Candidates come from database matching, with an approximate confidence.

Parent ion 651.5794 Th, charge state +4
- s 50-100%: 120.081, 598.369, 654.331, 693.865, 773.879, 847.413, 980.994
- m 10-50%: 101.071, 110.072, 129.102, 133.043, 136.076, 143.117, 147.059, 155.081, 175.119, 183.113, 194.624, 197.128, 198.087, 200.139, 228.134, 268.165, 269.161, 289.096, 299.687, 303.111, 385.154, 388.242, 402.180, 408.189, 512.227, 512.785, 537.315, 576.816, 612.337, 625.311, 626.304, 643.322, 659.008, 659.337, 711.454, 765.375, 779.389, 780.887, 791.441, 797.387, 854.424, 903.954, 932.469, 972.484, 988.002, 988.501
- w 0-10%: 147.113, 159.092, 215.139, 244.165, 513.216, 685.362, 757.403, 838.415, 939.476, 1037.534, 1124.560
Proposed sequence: QVC[+71.0371]QLPGLFC[+57.0215]YAQHIASIDGRR 90%
Mods: propionamide on C3 and carbamidomethylation on C10 | Explained intensity: 63% | Bond coverage: 14 of 21 | Protein match: Mitochondrial carrier homolog 2 (Mtch2, Q791V5) | Location: 47-68 | Species: Mus musculus | Residues whose order the peaks leave open: Q1-V2, H14-D19, G20-R21
Explained peaks: 101.071 = a(1), 110.072 = immonium H, 120.081 = immonium F, 133.043 = immonium C(cam), 136.076 = immonium Y, 155.081 = internal PG, 175.119 = y(1), 194.624 = y(3)^2, 200.139 = a(2), 228.134 = b(2), 268.165 = internal LPG, 303.111 = internal C[+71.0371]Q, 385.154 = b(3)-NH3, 388.242 = y(3), 402.180 = b(3), 512.227 = b(4)-H2O, 512.785 = y(9)^2, 513.216 = b(4)-NH3, 576.816 = y(10)^2, 612.337 = y(11)^2, 625.311 = b(5)-H2O, 643.322 = b(5), 654.331 = y(17)^3, 693.865 = y(12)^2, 773.879 = y(13)^2, 779.389 = b(7)-H2O, 838.415 = y(14)-H2O^2, 847.413 = y(14)^2, 903.954 = y(15)^2, 932.469 = y(16)^2, 972.484 = y(17)-NH3^2, 980.994 = y(17)^2, 1037.534 = y(18)^2

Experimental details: Sample from Mus musculus. Experimental condition: genotype: wild type; material: intestine; extract: integral membrane fraction (carbonate-extracted); time: adult. Cleaved with trypsin.